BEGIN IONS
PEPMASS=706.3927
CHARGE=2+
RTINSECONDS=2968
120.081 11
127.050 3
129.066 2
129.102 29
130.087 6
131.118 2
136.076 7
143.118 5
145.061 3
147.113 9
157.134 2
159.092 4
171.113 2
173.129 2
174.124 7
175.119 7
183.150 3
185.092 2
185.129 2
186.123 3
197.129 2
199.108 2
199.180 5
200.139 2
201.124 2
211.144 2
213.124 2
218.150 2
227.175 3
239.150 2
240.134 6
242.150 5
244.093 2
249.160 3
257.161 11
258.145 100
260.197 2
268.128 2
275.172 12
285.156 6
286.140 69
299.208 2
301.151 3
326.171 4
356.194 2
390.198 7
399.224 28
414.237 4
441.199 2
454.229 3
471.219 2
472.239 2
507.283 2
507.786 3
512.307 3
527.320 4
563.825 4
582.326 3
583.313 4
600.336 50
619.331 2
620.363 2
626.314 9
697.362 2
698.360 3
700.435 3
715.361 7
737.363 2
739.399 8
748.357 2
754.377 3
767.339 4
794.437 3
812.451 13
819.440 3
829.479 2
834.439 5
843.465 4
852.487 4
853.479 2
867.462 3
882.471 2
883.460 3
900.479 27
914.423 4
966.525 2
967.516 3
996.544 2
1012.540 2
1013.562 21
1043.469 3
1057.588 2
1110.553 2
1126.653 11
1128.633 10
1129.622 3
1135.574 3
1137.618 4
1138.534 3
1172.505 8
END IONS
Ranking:
- (+57.02)-DLLLGKDPIDQK (uncertain)
- (+57.02)-DLLLGKDPLDQK (uncertain)
- D(+57.02)LLLGKDPIDQK (outside chance)
Annotation for the first candidate: 147.113 (y1); 275.172 (y2); 390.198 (y3); 600.336 (y5); 715.361 (y6); 843.465 (y7); 900.479 (y8); 1013.562 (y9); 507.283 (y9++); 1126.653 (y10); 563.825 (y10++); 620.363 (y11++); 286.140 (b2); 399.224 (b3); 512.307 (b4); 812.451 (b7); 1137.618 (b10); 129.102 (y1-H2O); 130.087 (y1-NH3); 257.161 (y2-H2O); 582.326 (y5-H2O); 583.313 (y5-NH3); 882.471 (y8-H2O); 883.460 (y8-NH3); 996.544 (y9-NH3); 268.128 (b2-H2O); 794.437 (b7-H2O); 145.061 (a1); 258.145 (a2); 143.118 (LG-CO internal); 171.113 (LG internal); 183.150 (PI-CO internal); 186.123 (GK internal); 199.180 (LL-CO internal); 211.144 (PI internal); 227.175 (LL internal); 244.093 (DQ internal); 299.208 (LGK internal); 301.151 (GKD internal); 326.171 (DPI internal); 414.237 (LGKD internal); 441.199 (DPID internal); 454.229 (PIDQ internal)

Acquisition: Digested with trypsin. The instrument in this experiment was Q Exactive Plus; ions were fragmented by HCD.